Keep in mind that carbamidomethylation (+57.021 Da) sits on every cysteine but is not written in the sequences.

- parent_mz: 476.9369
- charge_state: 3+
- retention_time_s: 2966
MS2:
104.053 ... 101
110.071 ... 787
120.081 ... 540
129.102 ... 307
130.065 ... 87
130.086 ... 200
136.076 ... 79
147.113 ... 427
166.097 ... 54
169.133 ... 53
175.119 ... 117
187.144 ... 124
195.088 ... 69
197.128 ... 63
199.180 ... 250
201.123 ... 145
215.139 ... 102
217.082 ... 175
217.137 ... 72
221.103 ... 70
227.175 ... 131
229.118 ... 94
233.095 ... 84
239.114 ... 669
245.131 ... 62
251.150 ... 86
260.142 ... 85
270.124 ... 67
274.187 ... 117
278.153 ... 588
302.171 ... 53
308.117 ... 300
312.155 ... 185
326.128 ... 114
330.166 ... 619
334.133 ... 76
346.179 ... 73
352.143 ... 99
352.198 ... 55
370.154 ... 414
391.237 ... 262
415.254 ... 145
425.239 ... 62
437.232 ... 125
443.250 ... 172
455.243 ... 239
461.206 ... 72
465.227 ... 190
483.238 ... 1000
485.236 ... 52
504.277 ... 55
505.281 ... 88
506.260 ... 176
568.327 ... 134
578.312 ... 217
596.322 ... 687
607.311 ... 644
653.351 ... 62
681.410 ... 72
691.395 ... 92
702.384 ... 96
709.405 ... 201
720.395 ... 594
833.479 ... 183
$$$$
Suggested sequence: HTMILLLTDIMK
How sure: 0.99
PTMs: none | Chemical formula: C64H113N15O17S2 | Theoretical neutral mass: 1427.7880 Da | Mass error: +0.6 ppm | Source protein: inorganic diphosphatase (ppaC, B6ES08) | Protein positions: 246-257 | Taxon: Aliivibrio salmonicida | Order taken from the database: H1-T2
Interpreted peaks: 147.113 is y1+; 278.153 is y2+; 391.237 is y3+; 506.260 is y4+; 607.311 is y5+; 720.395 is y6+; 833.479 is y7+; 239.114 is b2+; 370.154 is b3+; 483.238 is b4+; 596.322 is b5+; 709.405 is b6+; 129.102 is y1-H2O+; 130.086 is y1-NH3+; 260.142 is y2-H2O+; 702.384 is y6-H2O+; 221.103 is b2-H2O+; 352.143 is b3-H2O+; 465.227 is b4-H2O+; 578.312 is b5-H2O+; 691.395 is b6-H2O+; 455.243 is a4+; 568.327 is a5+; 681.410 is a6+; 187.144 is internal-LT-CO; 197.128 is internal-LT-H2O; 199.180 is internal-IL-CO; 201.123 is internal-DI-CO; 215.139 is internal-LT; 217.082 is internal-TD; 217.137 is internal-MI-CO; 227.175 is internal-IL; 229.118 is internal-DI; 233.095 is internal-TM; 245.131 is internal-MI; 312.155 is internal-LTD-H2O; 330.166 is internal-LTD; 346.179 is internal-TMI; 443.250 is internal-LLTD; 461.206 is internal-TDIM; 104.053 is imm M; 110.071 is imm H

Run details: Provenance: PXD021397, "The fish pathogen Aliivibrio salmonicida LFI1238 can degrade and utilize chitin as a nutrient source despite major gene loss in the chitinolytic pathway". The sample under study is from Aliivibrio salmonicida LFI1238. Cultures in minimal medium with 1% beta-chitin harvested at mid-exponential phase; supernatant, pellet and chitin-bound fractions; BugBuster lysis, TCA precipitation, short SDS-gel cleanup, in-gel trypsin digestion, C18 ZipTip; label-free LC-MS/MS on Q Exactive. Conditions of this sample: strain: LFI1238; medium: minimal medium with 1% beta-chitin as sole carbon source; time: mid-exponential phase. The proteins had been digested by trypsin. Instrument and fragmentation method: Q Exactive, HCD.